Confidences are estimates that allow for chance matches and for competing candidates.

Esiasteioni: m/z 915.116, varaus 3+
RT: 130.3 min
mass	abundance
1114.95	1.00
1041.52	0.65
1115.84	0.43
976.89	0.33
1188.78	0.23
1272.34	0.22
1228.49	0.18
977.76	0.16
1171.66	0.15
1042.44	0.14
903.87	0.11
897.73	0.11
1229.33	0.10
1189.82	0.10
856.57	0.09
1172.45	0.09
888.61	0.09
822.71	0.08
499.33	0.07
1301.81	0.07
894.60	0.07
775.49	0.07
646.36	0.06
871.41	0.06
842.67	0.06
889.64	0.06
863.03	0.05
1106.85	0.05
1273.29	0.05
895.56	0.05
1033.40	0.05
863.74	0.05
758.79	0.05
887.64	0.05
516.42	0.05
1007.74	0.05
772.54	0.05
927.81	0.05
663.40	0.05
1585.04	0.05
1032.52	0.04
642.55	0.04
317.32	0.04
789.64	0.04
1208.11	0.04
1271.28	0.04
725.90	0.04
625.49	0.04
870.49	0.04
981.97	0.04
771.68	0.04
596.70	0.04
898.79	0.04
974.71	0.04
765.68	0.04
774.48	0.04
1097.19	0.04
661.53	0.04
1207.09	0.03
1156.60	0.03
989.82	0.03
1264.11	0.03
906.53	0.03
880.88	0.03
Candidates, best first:
- SNSNLFEINC[+57.0215]NEEK[+57.0215]LESFVTALK	50%
- SNSNLFEINC[+57.0215]NEE[+57.0215]KLESFVTALK	25%
- SNSNLFEINC[+57.0215]NE[+57.0215]EKLESFVTALK	10%
- anything else	15%
From protein: Immunity protein WapI (wapI, Q07836)
Protein's organism: Bacillus subtilis
Neutral mass: 2742.326 Da
Fragment ions (best match): b(6)-NH3 at 646.36 | b(6) at 663.40 | y(12) 2+ at 725.90 | y(14) 2+ at 863.03 | y(8) at 894.60 | y(16) 2+ at 976.89 | y(9) at 1007.74 | b(17) 2+ at 1033.40 | y(18) 2+ at 1114.95 | b(19) 2+ at 1156.60 | b(20) 2+ at 1207.09 | y(20) 2+ at 1228.49

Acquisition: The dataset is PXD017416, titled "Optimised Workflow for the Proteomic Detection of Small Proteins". Taxon: Bacillus subtilis subsp. subtilis str. 168. Sample conditions: strain: 168 trp+; material: cells; extract: trypsin digest; method: LTQ Orbitrap Elite, CID. Protease used: trypsin. The fragments were produced by CID. Fragments were measured at unit resolution, so match them within 0.5 m/z.